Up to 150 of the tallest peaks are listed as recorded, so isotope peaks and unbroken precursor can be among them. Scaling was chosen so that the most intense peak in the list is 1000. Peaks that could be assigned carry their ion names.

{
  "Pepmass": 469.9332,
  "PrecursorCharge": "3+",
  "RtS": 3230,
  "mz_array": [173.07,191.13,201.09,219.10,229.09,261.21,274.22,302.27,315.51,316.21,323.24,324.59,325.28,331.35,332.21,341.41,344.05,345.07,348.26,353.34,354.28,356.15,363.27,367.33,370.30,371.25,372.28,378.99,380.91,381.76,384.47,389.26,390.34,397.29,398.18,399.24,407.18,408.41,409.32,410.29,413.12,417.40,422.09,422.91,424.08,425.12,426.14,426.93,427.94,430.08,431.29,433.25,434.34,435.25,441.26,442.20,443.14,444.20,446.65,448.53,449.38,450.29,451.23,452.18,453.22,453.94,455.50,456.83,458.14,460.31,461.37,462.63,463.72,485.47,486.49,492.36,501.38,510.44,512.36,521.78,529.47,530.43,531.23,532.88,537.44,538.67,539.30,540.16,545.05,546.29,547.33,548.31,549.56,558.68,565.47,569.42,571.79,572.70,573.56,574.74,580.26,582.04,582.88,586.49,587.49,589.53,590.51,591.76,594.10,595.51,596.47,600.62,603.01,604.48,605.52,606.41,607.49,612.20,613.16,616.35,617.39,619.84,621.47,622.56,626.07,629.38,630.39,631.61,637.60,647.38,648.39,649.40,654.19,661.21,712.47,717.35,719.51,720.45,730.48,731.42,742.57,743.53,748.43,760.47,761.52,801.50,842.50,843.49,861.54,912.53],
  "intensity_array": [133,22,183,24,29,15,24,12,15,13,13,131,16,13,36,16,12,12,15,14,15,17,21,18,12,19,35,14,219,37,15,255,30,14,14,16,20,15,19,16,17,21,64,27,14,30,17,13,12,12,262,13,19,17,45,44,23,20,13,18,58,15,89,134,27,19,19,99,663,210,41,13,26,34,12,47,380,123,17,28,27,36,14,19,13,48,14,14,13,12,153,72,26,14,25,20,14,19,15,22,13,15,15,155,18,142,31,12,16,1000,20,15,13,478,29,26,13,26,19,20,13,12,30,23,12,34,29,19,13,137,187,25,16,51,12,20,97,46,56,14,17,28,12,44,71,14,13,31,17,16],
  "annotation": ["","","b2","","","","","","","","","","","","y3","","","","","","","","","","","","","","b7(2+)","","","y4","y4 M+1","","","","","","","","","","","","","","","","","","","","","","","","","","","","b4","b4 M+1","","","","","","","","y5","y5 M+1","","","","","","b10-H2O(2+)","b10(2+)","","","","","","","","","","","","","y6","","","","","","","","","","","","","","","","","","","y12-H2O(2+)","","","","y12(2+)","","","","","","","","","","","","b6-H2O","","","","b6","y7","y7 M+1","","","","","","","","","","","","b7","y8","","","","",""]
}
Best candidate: TVFTVVLTSAGANK (confidence 99%)
Modifications: none; Formula: C63H106N16O20; Calculated monoisotopic mass: 1406.7769 Da; Mass error: +0.6 ppm; Bonds covered: 8 of 13; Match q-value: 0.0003; Order not shown by the fragments: T1-V2, F3-T4, A12-K14

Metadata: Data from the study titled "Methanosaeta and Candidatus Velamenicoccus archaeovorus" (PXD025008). Enzyme used for proteolysis: trypsin. The instrument was LTQ Orbitrap Velos, and the fragmentation method was CID. Fragment masses are of low resolution, good to about 0.5 m/z.